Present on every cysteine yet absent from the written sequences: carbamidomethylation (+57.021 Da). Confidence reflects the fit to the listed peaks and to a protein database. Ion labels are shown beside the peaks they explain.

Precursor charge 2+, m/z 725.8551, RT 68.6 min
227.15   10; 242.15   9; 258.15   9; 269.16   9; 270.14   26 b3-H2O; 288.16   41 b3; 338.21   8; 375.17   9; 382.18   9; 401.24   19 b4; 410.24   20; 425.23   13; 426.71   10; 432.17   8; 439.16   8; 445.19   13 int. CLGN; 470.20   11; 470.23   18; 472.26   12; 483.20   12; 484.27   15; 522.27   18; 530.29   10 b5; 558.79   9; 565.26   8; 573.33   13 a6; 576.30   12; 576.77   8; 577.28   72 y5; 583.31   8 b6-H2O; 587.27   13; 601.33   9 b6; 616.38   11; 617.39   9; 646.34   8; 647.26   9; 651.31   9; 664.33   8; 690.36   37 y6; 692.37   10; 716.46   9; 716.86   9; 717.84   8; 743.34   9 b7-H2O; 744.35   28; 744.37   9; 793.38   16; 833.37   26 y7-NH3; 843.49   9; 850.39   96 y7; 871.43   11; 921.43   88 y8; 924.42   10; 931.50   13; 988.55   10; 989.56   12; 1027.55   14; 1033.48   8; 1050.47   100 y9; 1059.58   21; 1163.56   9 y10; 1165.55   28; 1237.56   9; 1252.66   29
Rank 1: SSLLEACLGNMQK, 99%
Theoretical neutral mass: 1449.6956 Da
Backbone bonds with an ion: 6 of 12
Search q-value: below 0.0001
Observed mass: 1449.696 Da

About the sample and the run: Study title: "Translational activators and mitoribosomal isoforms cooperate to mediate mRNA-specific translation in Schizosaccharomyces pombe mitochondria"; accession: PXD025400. The biological source of the sample is Schizosaccharomyces pombe 927. Experimental condition: material: mitochondria; extract: anti-cMyc immunoprecipitate. Proteins were proteolysed with trypsin. The peptides were measured on timsTOF Pro.